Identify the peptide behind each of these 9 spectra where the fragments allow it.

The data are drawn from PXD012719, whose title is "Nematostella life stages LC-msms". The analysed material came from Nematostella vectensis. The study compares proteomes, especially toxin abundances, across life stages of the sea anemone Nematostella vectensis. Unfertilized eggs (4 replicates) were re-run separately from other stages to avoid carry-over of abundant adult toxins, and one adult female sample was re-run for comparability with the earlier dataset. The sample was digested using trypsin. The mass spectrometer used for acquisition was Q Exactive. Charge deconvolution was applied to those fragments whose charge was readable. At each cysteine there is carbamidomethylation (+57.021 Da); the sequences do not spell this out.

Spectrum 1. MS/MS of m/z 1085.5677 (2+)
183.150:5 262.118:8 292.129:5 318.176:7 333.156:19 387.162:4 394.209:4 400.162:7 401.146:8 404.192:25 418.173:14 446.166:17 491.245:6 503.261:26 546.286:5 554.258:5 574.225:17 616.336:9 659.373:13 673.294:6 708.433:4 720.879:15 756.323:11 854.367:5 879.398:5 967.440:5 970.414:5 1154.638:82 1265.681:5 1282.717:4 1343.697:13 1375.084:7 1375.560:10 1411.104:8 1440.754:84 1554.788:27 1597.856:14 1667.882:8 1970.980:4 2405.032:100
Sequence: NFAAVINPPQACILAVGGTEK (confidence 90%)
Peaks accounted for: 1440.754 (y14), 1554.788 (y15), 503.261 (b5), 404.192 (b4), 333.156 (b3), 720.879 (y14++), 1343.697 (y13), 262.118 (b2), 1667.882 (y16), 491.245 (y5), 394.209 (int PPQA), 387.162 (b4-NH3)

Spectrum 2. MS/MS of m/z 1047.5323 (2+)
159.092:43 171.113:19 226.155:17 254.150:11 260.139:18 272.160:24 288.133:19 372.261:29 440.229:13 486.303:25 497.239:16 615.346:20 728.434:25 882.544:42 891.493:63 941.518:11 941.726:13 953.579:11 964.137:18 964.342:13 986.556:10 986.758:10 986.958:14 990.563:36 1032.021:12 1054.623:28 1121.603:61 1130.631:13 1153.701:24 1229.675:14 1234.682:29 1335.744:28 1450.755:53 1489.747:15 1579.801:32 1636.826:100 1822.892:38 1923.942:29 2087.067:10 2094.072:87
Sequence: GITWGEDTLMVYLENPKK (confidence 99%)
Peaks accounted for: 1636.826 (y14), 891.493 (y7), 1121.603 (y9), 1450.755 (y12), 159.092 (Imm-W), 1822.892 (y15), 990.563 (y8), 1579.801 (y13), 1234.682 (y10), 1923.942 (y16), 372.261 (y3), 1335.744 (y11), 486.303 (y4), 728.434 (y6), 272.160 (b3), 615.346 (y5), 288.133 (int TW), 171.113 (b2), 260.139 (int TW-CO), 226.155 (int PK), 440.229 (b4-H2O), 254.150 (b3-H2O)

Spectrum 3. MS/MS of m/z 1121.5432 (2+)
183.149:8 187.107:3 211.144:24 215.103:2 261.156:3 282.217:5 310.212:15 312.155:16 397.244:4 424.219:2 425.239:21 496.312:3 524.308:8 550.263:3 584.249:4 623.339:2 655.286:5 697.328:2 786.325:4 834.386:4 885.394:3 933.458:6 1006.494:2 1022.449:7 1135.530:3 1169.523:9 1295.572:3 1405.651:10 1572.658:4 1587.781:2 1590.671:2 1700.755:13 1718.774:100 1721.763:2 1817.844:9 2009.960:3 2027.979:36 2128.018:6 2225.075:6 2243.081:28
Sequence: DVPLVPTDHVFHVMACYNK (confidence 99%)
Peaks accounted for: 1718.774 (y14), 2027.979 (y17), 211.144 (int PL), 425.239 (b4), 312.155 (b3), 310.212 (int VPL), 1700.755 (y14-H2O), 1405.651 (y11), 1817.844 (y15), 1169.523 (y9), 183.149 (int PL-CO), 524.308 (b5), 1022.449 (y8), 655.286 (y5), 397.244 (a4), 584.249 (y4), 786.325 (y6), 496.312 (a5), 885.394 (y7), 187.107 (a2), 550.263 (int PTDHV), 261.156 (y2), 2009.960 (y17-H2O), 424.219 (y3), 215.103 (b2), 697.328 (int PTDHVF), 623.339 (int PLVPTD)

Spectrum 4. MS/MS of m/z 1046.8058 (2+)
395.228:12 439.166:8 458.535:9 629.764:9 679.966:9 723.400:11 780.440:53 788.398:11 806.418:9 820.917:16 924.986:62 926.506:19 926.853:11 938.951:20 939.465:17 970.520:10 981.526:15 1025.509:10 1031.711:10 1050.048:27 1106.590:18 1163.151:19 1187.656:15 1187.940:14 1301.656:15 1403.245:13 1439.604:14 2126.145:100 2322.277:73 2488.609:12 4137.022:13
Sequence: none found

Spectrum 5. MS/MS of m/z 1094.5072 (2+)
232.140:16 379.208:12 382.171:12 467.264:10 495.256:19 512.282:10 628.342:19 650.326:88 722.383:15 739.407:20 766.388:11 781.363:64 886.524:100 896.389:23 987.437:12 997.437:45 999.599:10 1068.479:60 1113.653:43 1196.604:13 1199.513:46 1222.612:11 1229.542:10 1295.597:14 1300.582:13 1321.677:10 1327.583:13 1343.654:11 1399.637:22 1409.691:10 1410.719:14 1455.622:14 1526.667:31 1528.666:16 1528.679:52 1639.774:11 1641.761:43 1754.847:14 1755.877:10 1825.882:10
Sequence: none found

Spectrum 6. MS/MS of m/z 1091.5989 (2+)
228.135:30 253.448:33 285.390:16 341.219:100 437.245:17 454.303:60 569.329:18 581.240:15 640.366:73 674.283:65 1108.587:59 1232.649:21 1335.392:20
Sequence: none found

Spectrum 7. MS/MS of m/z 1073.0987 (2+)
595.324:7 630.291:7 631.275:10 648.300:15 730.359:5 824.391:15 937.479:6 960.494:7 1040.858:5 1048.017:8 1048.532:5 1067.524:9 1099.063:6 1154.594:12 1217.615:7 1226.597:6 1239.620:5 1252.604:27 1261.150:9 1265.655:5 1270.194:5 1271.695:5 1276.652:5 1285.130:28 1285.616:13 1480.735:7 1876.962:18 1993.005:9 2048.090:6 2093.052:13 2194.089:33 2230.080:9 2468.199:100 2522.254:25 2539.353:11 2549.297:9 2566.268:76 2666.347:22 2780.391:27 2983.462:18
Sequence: none found

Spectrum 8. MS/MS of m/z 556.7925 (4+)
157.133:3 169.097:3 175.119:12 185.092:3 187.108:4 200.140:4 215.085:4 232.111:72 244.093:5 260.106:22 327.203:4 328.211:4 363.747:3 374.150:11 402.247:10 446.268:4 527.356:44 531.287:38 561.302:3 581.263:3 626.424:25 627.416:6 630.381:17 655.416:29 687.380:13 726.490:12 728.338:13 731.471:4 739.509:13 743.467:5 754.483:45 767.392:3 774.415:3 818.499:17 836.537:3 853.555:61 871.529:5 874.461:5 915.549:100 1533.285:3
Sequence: none found

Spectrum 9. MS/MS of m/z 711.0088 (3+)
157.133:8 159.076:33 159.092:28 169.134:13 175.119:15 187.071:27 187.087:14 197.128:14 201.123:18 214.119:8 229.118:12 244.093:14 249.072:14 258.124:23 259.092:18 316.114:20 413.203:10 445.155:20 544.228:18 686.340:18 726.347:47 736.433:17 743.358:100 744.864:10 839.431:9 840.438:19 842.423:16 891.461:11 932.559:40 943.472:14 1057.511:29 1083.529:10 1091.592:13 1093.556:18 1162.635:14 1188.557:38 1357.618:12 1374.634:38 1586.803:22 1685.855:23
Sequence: unknown